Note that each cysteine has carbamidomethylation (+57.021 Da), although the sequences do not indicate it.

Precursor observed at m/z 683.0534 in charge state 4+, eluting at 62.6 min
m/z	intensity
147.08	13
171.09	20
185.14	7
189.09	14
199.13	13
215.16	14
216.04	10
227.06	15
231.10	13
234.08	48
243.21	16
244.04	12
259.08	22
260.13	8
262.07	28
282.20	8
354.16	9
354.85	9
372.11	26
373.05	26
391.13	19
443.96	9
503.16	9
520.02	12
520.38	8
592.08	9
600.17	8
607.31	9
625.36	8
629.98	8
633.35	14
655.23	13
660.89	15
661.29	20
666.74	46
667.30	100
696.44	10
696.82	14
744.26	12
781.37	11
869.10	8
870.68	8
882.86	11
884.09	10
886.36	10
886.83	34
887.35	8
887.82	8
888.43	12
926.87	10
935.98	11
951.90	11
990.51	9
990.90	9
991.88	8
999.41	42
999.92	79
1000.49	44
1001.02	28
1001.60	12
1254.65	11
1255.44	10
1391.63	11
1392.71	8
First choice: CTEELVPEGCYHGSGEQYRGSVSK, probability 0.90
Modified residues: only the fixed ones; Precursor mass error: -0.5 ppm; Taxon: Mus musculus
Matched peaks:
147.08	13	y1
171.09	20	n/a
185.14	7	n/a
189.09	14	n/a
199.13	13	n/a
215.16	14	n/a
216.04	10	n/a
227.06	15	n/a
231.10	13	n/a
234.08	48	y2
243.21	16	n/a
244.04	12	n/a
259.08	22	n/a
260.13	8	n/a
262.07	28	b2
282.20	8	n/a
354.16	9	n/a
354.85	9	n/a
372.11	26	n/a
373.05	26	b3-H2O
391.13	19	b3
443.96	9	n/a
503.16	9	n/a
520.02	12	b4
520.38	8	n/a
592.08	9	n/a
600.17	8	n/a
607.31	9	n/a
625.36	8	n/a
629.98	8	n/a
633.35	14	y6
655.23	13	n/a
660.89	15	n/a
661.29	20	n/a
666.74	46	y18(3+)
667.30	100	n/a
696.44	10	n/a
696.82	14	y13(2+)
744.26	12	n/a
781.37	11	n/a
869.10	8	n/a
870.68	8	n/a
882.86	11	n/a
884.09	10	n/a
886.36	10	n/a
886.83	34	y16(2+)
887.35	8	n/a
887.82	8	n/a
888.43	12	n/a
926.87	10	n/a
935.98	11	n/a
951.90	11	n/a
990.51	9	y18-H2O(2+)
990.90	9	n/a
991.88	8	n/a
999.41	42	n/a
999.92	79	y18(2+)
1000.49	44	n/a
1001.02	28	n/a
1001.60	12	n/a
1254.65	11	y12
1255.44	10	n/a
1391.63	11	y13
1392.71	8	y13 isotope

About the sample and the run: This one is from Mus musculus. The proteins had been digested by trypsin. Fragment tolerance: 0.5 m/z.